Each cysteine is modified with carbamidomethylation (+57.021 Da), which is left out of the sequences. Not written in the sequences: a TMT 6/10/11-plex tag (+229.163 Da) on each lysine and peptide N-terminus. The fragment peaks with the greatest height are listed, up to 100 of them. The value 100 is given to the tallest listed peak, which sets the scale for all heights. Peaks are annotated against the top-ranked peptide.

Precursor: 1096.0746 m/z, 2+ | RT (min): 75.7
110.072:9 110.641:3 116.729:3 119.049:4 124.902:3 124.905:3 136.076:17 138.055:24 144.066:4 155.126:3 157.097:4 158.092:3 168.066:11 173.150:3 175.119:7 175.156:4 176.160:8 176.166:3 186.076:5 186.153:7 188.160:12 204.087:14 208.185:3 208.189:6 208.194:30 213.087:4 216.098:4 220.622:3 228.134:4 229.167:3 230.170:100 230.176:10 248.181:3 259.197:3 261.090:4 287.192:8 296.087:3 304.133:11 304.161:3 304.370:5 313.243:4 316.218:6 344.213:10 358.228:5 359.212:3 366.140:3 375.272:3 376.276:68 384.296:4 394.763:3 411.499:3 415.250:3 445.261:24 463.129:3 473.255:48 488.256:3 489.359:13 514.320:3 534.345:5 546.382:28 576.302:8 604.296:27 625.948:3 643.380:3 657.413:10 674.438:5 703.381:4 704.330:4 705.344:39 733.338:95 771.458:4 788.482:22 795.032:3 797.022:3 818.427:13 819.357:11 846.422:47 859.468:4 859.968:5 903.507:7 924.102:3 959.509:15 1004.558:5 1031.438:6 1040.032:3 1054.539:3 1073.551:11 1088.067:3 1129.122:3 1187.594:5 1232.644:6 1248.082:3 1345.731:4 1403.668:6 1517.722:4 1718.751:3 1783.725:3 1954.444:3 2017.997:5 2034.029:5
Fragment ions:
216.098	internal-NT
228.134	internal-LN
230.170	whole tag
259.197	a1
261.090	internal-EM
287.192	b1
316.218	a2
344.213	b2
376.276	y1
445.261	a3
473.255	b3
489.359	y2
546.382	y3
576.302	a4
604.296	b4
657.413	y4-NH3
674.438	y4
705.344	a5
733.338	b5
771.458	y5-NH3
788.482	y5
818.427	a6
846.422	b6
903.507	y6
959.509	b7
1004.558	y7
1073.551	b8
1187.594	b9
1232.644	y9
1345.731	y10
1403.668	b11
1517.722	b12
Sequence: GGEMEILNNTDNQGIK
Est. probability: 0.99
Modified residues: only the fixed ones | Elemental formula: C86[13C]8H157N23[15N]2O32S | Calculated mass: 2190.1356 Da | Source protein: Ras GTPase-activating-like protein IQGAP2 (IQGAP2, Q13576) | Protein positions: 857-872 | Organism: Homo sapiens | Precursor neutral mass: 2190.135 Da

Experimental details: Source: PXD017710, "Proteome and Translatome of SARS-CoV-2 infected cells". The sample is from Homo sapiens. Methanol/chloroform precipitation, urea lysis, LysC/trypsin digestion, C18 SepPak desalting, TMT labelling, pooling, high-pH reversed-phase fractionation (8 fractions); Q Exactive HF. Sample conditions: run type: fraction series; material: cells; fraction: 3. The peptides result from digestion with trypsin. Fragmentation: HCD; instrument: Q Exactive HF.